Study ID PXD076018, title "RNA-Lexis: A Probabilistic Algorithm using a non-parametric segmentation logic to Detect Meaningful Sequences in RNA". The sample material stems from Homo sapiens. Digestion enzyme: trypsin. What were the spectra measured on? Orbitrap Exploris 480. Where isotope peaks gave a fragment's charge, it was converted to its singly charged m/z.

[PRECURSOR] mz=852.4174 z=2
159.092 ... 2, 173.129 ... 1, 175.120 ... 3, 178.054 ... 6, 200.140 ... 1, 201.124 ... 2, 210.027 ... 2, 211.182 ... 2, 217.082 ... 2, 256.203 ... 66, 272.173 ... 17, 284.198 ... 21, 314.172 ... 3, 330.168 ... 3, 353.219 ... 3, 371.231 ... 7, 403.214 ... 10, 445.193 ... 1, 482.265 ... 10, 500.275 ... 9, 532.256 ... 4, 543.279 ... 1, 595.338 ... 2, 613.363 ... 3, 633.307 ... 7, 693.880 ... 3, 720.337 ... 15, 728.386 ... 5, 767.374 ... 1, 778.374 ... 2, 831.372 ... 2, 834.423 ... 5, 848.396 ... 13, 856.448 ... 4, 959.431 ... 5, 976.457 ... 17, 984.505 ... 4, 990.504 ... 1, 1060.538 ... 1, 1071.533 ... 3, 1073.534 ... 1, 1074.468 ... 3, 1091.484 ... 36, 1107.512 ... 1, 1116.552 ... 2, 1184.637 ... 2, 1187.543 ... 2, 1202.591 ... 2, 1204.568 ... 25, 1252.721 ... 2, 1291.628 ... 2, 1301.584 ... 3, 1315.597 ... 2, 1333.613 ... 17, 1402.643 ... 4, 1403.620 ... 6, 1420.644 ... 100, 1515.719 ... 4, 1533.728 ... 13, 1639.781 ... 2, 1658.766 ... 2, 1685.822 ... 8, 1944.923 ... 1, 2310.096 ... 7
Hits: {"[+57.0215]-LLSELDQQSTEMPR": "possible"}
Measured neutral mass: 1702.820 Da
Fragment matches:
mz,ion
173.129,int(LS-28)
175.120,y1
201.124,int(LS)
217.082,int(SE)
256.203,a2
272.173,y2
284.198,b2
330.168,int(LSE)
353.219,b3-18
371.231,b3
403.214,y3
445.193,int(SELD)
482.265,b4-18
500.275,b4
532.256,y4
613.363,b5
633.307,y5
720.337,y6
728.386,b6
767.374,y13^2
831.372,y7-17
848.396,y7
856.448,b7
959.431,y8-17
976.457,y8
984.505,b8
1071.533,b9
1074.468,y9-17
1091.484,y9
1187.543,y10-17
1204.568,y10
1315.597,y11-18
1333.613,y11
1402.643,y12-18
1403.620,y12-17
1420.644,y12
1515.719,y13-18
1533.728,y13